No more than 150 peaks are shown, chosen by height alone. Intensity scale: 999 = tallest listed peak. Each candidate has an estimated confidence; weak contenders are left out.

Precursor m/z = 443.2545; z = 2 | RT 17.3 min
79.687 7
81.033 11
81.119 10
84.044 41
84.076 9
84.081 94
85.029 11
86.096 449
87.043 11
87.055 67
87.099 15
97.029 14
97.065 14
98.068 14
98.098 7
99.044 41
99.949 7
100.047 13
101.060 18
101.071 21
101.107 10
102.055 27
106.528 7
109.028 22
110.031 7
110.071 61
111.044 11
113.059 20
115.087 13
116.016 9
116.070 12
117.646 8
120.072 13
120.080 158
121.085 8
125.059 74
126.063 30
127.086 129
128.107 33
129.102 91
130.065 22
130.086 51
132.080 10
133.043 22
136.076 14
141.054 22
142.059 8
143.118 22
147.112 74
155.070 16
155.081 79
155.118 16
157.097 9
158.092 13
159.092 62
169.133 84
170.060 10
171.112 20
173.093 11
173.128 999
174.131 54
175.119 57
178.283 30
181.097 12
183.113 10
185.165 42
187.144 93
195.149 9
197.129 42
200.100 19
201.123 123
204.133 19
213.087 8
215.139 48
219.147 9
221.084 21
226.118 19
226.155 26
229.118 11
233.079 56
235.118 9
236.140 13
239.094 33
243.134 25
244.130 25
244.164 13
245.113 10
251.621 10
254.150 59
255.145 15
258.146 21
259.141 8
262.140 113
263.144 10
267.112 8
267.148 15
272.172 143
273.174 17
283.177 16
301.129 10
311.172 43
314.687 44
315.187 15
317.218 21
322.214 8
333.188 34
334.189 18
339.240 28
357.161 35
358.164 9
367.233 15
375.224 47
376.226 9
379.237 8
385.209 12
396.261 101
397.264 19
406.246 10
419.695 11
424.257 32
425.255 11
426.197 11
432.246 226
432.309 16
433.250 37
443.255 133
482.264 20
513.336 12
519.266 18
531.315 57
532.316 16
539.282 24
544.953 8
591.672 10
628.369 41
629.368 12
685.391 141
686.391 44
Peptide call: SLGPVGLDK
Est. probability: 0.99
PTMs: none
Formula: C39H68N10O13
Matched intensity: 60%
Cleavage: one end was not made by the enzyme
Annotated peaks: 173.128 a2, 86.096 immonium L/I, 432.246 y4, 685.391 y7, 443.255 p++, 127.086 GP-CO internal, 201.123 b2, 262.140 y2, 84.081 immonium K-NH3, 129.102 y1-H2O, 169.133 PV-CO internal, 155.081 GP internal, 147.112 y1, 254.150 GPV internal, 531.315 y5, 174.131 a2 M+1, 130.086 y1-NH3, 375.224 y3, 314.687 y6++, 686.391 y7 M+1, 311.172 GPVG internal, 197.129 PV internal, 628.369 y6, 433.250 y4 M+1, 244.130 y2-H2O, 143.118 LG-CO internal, 258.146 b3, 171.112 LG internal, 482.264 PVGLD internal, 532.316 y5 M+1, 315.187 y6++ M+1, 367.233 LGPV internal, 87.099 immonium L/I M+1, 385.209 VGLD internal, 629.368 y6 M+1, 229.118 LD internal, 101.107 immonium K, 245.113 y2-NH3, 183.113 b2-H2O, 263.144 y2 M+1, 157.097 VG internal, 376.226 y3 M+1

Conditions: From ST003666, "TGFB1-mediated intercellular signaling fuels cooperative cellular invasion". Sample: Homo sapiens. Proteins were cut into peptides with trypsin. The instrument was Thermo Orbitrap Fusion Lumos Tribrid, and the fragmentation method was HCD.